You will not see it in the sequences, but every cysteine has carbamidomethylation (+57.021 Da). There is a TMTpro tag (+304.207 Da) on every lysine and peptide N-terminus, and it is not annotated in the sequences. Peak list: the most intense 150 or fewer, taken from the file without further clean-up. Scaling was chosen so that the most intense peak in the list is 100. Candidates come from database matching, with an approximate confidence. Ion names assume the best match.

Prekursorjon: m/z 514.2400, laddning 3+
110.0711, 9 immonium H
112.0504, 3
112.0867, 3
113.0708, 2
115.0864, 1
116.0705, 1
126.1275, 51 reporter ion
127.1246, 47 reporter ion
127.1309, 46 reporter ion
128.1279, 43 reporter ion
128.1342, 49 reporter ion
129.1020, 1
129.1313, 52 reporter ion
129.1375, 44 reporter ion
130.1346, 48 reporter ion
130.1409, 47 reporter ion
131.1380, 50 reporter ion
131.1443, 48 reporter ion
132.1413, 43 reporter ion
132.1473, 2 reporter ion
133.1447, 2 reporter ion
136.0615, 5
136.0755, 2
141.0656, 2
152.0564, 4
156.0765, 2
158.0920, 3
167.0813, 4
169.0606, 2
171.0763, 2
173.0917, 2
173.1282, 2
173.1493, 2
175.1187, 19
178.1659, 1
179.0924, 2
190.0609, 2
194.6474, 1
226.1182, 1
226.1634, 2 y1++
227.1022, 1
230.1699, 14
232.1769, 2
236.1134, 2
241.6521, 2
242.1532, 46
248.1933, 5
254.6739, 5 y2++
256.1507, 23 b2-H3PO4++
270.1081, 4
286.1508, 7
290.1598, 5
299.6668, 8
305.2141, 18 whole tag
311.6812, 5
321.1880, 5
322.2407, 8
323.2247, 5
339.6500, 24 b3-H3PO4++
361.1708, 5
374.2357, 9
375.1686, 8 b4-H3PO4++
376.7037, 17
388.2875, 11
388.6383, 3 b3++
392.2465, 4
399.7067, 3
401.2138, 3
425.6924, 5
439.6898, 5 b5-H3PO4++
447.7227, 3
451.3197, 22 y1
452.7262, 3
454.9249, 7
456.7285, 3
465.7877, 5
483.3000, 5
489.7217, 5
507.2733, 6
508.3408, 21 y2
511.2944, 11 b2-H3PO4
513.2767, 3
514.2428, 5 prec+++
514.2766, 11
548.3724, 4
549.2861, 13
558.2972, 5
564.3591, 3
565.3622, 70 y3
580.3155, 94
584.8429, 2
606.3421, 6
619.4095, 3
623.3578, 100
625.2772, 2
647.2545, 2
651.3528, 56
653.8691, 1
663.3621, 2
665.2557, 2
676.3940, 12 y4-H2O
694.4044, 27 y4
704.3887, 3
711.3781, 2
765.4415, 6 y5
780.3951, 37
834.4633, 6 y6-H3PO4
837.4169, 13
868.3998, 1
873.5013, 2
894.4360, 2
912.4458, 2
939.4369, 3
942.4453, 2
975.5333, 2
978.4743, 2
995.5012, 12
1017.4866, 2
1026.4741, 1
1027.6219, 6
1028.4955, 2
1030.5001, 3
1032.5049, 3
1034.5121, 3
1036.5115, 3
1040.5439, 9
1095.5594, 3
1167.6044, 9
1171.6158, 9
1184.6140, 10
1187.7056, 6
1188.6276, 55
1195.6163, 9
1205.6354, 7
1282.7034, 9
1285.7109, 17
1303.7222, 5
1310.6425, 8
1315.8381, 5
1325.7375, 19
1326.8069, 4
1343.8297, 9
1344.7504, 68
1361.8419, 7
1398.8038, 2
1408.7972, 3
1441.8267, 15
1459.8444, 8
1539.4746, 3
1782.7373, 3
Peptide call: S(+79.97)HS(+79.97)AEGGK
Posterior probability: 99%
Elemental formula: C46[13C]14H101N13[15N]4O25P2 | Theoretical neutral mass: 1539.6981 Da | Explained intensity: 46% | Protein: Cyclin-dependent kinase 11B (Cdk11b, P24788) | Protein positions: 113-120 | Organism: Mus musculus | Precursor neutral mass: 1539.698 Da | Residues the ladder does not order: S1-S3

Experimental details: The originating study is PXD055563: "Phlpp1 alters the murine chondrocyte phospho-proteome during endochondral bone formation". Source organism: Mus musculus. Sample details: material: chondrocytes; extract: phosphopeptide enriched (Fe-NTA); fraction: 08. Digestion protease: trypsin. Recorded on Orbitrap Fusion Lumos.